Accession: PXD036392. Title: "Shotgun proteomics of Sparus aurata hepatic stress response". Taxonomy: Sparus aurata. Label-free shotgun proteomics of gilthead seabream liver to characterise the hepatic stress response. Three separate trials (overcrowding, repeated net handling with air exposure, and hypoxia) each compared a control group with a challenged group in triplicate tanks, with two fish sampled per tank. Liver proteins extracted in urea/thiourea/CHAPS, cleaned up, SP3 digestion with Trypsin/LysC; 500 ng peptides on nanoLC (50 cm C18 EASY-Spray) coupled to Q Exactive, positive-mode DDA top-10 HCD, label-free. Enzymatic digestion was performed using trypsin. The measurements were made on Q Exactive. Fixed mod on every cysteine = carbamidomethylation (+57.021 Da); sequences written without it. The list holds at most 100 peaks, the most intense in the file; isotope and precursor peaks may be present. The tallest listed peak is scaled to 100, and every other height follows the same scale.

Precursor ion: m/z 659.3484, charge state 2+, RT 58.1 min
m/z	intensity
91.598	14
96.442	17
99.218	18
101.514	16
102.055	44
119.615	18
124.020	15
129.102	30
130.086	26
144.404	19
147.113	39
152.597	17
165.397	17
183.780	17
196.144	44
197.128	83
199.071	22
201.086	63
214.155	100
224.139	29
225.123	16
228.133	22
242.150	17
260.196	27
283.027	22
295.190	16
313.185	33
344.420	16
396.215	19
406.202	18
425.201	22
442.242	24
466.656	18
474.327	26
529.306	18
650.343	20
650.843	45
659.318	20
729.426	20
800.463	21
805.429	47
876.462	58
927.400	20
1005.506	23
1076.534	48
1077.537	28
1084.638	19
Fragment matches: y(1) +K = 147.113 | y(2) +L = 260.196 | y(4) +TI = 474.327 | y(7) +SED = 805.429 | y(8) +A = 876.462 | y(9) +E = 1005.506 | y(10) +A = 1076.534 | b(2) +QL = 242.150 | b(3) +A = 313.185 | y(1)-H2O = 129.102 | y(1)-NH3 = 130.086 | b(2)-H2O = 224.139 | b(2)-NH3 = 225.123 | b(4)-NH3 = 425.201 | b(9)-H2O = 927.400 | a(2) = 214.155 | precursor-H2O^2 = 650.343 | AE internal = 201.086 | E immonium = 102.055 | y(10) M+1 = 1077.537
Leading candidate: QLAEASEDTILK - high, 99%
Modifications: none
Molecular formula: C56H96N14O22
Explained intensity: 54%
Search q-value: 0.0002
Source protein: ATP synthase F(0) complex subunit e, mitochondrial (ATP5I, A0A0F6MX52)
Position in protein: 60-71
Organism: Sparus aurata
Precursor neutral mass: 1316.682 Da